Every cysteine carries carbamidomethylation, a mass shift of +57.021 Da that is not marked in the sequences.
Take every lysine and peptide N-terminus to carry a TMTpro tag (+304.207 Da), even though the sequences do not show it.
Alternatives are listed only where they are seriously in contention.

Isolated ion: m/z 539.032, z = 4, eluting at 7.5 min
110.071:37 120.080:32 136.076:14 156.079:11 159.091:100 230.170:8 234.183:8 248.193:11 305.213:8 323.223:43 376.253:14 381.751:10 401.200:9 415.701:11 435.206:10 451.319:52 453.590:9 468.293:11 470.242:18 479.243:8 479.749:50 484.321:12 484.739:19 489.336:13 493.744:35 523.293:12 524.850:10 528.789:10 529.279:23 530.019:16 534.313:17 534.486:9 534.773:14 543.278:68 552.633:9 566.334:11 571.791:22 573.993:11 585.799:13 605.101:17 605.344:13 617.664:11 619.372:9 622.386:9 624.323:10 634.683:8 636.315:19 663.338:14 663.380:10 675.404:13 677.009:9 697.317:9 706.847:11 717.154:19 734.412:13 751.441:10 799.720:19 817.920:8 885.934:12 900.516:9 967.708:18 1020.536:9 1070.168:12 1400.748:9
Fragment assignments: [(451.319, "y1+"), (751.441, "y3+"), (415.701, "b5++"), (493.744, "b7++"), (543.278, "b8++"), (636.315, "b9++"), (734.412, "y3-NH3+"), (435.206, "b6-H2O++"), (484.739, "b7-H2O++"), (534.773, "p-NH3++++"), (110.071, "Imm-H"), (159.091, "Imm-W"), (305.213, "whole tag")]
Likeliest peptide: HGTDDGVVWMNWK (99%)
Formula: C85[13C]14H147N21[15N]4O26S; Intensity explained: 36%; Bond coverage: 6 of 12; Protein match: Fibrinogen beta chain (FGB, P02675); Residues: 459-471; Organism: Homo sapiens; Stretches of unproven order: H1-D5, G6-V7, N11-W12

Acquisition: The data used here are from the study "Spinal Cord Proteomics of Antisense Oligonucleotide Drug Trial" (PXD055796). Species of origin: Homo sapiens. The sample: run type: fraction series; material: spinal cord tissue; extract: high-pH reversed-phase peptide fraction; fraction: 23. Enzyme used for proteolysis: trypsin. Peptides were fragmented with HCD and the spectra were recorded on Orbitrap Astral.